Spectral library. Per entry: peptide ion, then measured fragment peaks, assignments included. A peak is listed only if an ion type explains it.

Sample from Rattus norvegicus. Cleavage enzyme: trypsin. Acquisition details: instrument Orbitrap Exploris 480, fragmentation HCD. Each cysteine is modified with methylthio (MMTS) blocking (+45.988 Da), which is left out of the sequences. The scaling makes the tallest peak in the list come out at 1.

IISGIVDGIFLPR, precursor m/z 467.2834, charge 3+
mass = 120.081, ab = 0.503, ann = F immonium
mass = 143.118, ab = 0.109, ann = GI-CO internal
mass = 158.093, ab = 0.017, ann = y1-NH3
mass = 171.113, ab = 0.034, ann = GI internal
mass = 173.056, ab = 0.015, ann = DG internal
mass = 175.119, ab = 0.129, ann = y1
mass = 185.165, ab = 0.039, ann = IV-CO internal
mass = 199.180, ab = 0.300, ann = a2
mass = 201.124, ab = 0.023, ann = IS internal
mass = 213.159, ab = 0.017, ann = IV internal
mass = 215.103, ab = 0.040, ann = VD internal
mass = 227.175, ab = 0.100, ann = b2
mass = 233.165, ab = 0.142, ann = IF-CO internal
mass = 240.135, ab = 0.043, ann = ISG-H2O internal
mass = 255.146, ab = 0.149, ann = y2-NH3
mass = 258.145, ab = 0.130, ann = ISG internal
mass = 261.161, ab = 0.062, ann = IF internal
mass = 266.666, ab = 0.073, ann = y4²⁺
mass = 272.172, ab = 0.346, ann = y2
mass = 286.141, ab = 0.052, ann = DGI internal
mass = 343.237, ab = 0.032, ann = a4
mass = 353.218, ab = 0.035, ann = b4-H2O
mass = 357.214, ab = 0.040, ann = SGIV internal
mass = 371.229, ab = 0.131, ann = b4
mass = 385.257, ab = 0.219, ann = y3
mass = 456.318, ab = 0.055, ann = a5
mass = 484.311, ab = 0.086, ann = b5
mass = 532.324, ab = 1.000, ann = y4
mass = 645.410, ab = 0.033, ann = y5
mass = 698.415, ab = 0.016, ann = b7
mass = 702.430, ab = 0.146, ann = y6
mass = 727.441, ab = 0.024, ann = a8
mass = 737.414, ab = 0.020, ann = b8-H2O
mass = 755.432, ab = 0.044, ann = b8
mass = 799.447, ab = 0.022, ann = y7-H2O
mass = 817.456, ab = 0.187, ann = y7
mass = 916.528, ab = 0.056, ann = y8
Estimated probability: 99%